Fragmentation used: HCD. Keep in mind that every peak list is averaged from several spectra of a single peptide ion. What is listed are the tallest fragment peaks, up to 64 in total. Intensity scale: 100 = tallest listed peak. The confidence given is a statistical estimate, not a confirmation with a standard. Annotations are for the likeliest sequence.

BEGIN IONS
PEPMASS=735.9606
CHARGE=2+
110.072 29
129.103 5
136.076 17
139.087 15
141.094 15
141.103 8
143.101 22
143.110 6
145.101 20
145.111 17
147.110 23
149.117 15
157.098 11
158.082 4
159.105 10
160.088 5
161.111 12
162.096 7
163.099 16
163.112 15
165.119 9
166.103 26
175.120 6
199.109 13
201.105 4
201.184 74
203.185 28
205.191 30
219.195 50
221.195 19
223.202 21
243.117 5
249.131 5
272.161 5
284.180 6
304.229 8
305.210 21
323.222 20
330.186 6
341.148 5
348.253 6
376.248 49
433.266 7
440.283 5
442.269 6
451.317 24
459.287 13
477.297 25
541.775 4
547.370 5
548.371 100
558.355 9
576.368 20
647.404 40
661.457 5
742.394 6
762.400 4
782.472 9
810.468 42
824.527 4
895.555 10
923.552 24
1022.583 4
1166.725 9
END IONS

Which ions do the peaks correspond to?
451.317 y1 +K[iTRAQ8plex], 548.371 y2 +P, 661.457 y3 +I, 824.527 y4 +Y, 895.555 y5 +A, 376.248 b1 +[iTRAQ8plex]-A, 477.297 b2 +T, 576.368 b3 +V, 647.404 b4 +A, 810.468 b5 +Y, 923.552 b6 +I, 459.287 b2-18, 558.355 b3-18, 348.253 a1, 782.472 a5, 272.161 internal-TVA, 136.076 immonium Y, 305.210 tag ion

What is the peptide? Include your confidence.
* [iTRAQ8plex]-ATVAYIPK[iTRAQ8plex] [0.99]